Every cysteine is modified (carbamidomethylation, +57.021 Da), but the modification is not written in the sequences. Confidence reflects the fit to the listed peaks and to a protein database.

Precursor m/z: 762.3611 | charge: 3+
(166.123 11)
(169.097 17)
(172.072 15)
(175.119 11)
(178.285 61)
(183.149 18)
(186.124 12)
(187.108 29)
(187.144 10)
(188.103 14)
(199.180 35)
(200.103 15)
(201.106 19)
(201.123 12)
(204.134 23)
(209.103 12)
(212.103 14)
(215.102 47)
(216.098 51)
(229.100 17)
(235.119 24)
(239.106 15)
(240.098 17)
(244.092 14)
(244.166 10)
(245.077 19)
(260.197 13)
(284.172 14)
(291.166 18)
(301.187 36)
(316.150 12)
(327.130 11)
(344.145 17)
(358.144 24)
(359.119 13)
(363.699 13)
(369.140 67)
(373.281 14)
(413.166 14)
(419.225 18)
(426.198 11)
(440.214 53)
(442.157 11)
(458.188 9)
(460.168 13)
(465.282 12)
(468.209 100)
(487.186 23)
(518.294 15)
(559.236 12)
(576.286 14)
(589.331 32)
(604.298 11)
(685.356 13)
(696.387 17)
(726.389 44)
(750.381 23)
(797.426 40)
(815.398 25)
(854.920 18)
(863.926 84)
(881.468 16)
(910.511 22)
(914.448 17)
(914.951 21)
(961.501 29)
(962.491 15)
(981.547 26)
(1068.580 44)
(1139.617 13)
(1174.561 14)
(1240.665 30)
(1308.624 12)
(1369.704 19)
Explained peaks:
- y2, 204.13
- y3, 291.17
- y4, 419.23
- y5, 518.29
- y6, 589.33
- y7, 726.39
- y7^2+, 363.70
- y8, 797.43
- y9, 910.51
- y10, 981.55
- y11, 1068.58
- y12, 1139.62
- y13, 1240.67
- y14, 1369.70
- y14^2+, 685.36
- y16^2+, 815.40
- y17^2+, 863.93
- y18^2+, 914.45
- b2, 215.10
- b3, 344.15
- b4, 458.19
- b5, 559.24
- y2-H2O, 186.12
- y17-H2O^2+, 854.92
- a2, 187.11
- a3, 316.15
- int. PME, 358.14
- int. DEN, 359.12
- int. DENT, 460.17
- int. PMEE, 487.19
- y18^2+ iso1, 914.95
Peptide candidates:
1. VDENTPMEETASALAHAVQSGK	99%
Elemental formula: C94H153N27O37S
Bonds covered: 18 of 21
From protein: L-glyceraldehyde 3-phosphate reductase (gpr, Q8X529)
Taxon: Escherichia coli
Measured neutral mass: 2284.061 Da

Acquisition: The sample originates from Escherichia coli. Recorded for this sample: run type: fraction series; strain: K12; material: affinity pull-down eluate from cell lysate; genotype: SPA-tagged yacL; treatment: anti-FLAG pull-down, bait YacL; extract: sulfo-SDA crosslinked tryptic peptides, peptide size exclusion fraction; fraction: SEC fraction 08. Enzymatic digestion was performed using trypsin. MS/MS acquired on Orbitrap Fusion Lumos.